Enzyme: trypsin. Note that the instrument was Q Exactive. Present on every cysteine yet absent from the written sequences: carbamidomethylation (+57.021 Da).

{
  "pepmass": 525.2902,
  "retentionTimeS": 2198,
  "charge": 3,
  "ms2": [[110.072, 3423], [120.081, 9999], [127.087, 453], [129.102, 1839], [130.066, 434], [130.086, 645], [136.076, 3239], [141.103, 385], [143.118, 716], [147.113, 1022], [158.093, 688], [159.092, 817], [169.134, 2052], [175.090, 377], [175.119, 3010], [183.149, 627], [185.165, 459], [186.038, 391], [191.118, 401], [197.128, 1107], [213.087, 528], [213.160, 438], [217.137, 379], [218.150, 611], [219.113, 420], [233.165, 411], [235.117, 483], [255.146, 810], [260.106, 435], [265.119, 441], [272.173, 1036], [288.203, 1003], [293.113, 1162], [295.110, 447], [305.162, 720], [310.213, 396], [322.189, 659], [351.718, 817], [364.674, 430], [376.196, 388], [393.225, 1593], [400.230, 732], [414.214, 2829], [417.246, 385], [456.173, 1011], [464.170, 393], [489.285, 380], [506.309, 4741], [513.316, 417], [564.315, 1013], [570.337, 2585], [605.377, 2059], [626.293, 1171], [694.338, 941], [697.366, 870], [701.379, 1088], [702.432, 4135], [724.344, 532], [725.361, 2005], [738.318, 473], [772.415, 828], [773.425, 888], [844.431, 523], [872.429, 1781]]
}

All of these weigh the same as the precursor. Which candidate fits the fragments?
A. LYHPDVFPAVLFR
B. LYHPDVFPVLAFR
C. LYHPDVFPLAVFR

Chosen: B (LYHPDVFPVLAFR). Counting the matched b and y ions gives 9 for A, 11 for B and 9 for C.

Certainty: very high, 99%
Identified fragments:
- imm(F), 120.081
- y4, 506.309
- y6, 702.432
- imm(H), 110.072
- imm(Y), 136.076
- y1, 175.119
- b3, 414.214
- y5, 605.377
- internal PV-CO, 169.134
- b6, 725.361
- b7, 872.429
- y3, 393.225
- b5, 626.293
- internal PV, 197.128
- a6, 697.366
- y6 2+, 351.718
- y2-NH3, 305.162
- y1-NH3, 158.093
- y2, 322.189
- internal PD, 213.087
- a7, 844.431
- internal HP, 235.117
- internal VL-CO, 185.165
- internal VL, 213.160
- internal AF, 219.113
- internal AF-CO, 191.118
- internal PVL, 310.213
- y3-NH3, 376.196
- y4-NH3, 489.285